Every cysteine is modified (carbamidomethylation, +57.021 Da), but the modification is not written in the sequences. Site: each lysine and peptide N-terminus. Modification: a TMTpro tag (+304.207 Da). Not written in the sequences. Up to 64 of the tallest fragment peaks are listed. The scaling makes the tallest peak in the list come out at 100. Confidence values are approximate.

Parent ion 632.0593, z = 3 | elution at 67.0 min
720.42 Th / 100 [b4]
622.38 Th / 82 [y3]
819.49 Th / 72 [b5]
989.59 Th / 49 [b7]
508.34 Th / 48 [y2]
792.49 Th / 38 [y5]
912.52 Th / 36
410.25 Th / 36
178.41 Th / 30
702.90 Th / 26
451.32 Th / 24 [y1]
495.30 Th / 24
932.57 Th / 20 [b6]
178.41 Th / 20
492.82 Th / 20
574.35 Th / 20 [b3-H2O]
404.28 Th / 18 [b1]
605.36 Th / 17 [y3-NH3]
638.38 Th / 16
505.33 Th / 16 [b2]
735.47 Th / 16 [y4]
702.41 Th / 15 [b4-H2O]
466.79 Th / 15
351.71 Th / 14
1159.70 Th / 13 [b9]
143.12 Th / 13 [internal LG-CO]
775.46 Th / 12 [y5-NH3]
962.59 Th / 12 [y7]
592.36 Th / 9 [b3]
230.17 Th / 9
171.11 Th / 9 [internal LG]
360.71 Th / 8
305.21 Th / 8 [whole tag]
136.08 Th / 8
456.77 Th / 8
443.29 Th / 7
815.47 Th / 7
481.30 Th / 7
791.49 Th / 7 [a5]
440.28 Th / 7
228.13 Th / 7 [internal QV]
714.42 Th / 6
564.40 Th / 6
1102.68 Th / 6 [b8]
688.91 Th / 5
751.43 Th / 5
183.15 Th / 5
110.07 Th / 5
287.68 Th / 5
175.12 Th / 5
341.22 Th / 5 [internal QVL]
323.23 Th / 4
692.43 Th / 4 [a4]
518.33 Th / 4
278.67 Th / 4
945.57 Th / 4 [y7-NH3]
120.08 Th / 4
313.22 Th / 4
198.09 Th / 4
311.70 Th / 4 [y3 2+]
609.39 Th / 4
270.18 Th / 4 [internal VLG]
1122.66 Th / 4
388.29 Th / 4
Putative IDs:
#1 VTSQVLGLGINGK [0.99]
Elemental formula: C72[13C]14H150N18[15N]4O24 | Mass error: +0.9 ppm | Protein match: MAP kinase-activated protein kinase 2 (MAPKAPK2, P49137) | Species: Homo sapiens | Precursor neutral mass: 1893.156 Da | Stretches of unproven order: none

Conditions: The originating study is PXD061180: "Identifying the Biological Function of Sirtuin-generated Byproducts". Species sampled: Homo sapiens. Conditions of this sample: strain: HCT116; material: cell lysate; extract: soluble fraction after 48-58 °C heat gradient; multiplexed treatments: water control, O-acetyl-ADP-ribose, ADP-ribose, nicotinamide, NAD, AMP (1 mM each). Cleaved with trypsin. For these measurements the instrument was Orbitrap Fusion Lumos and fragmentation was done by HCD.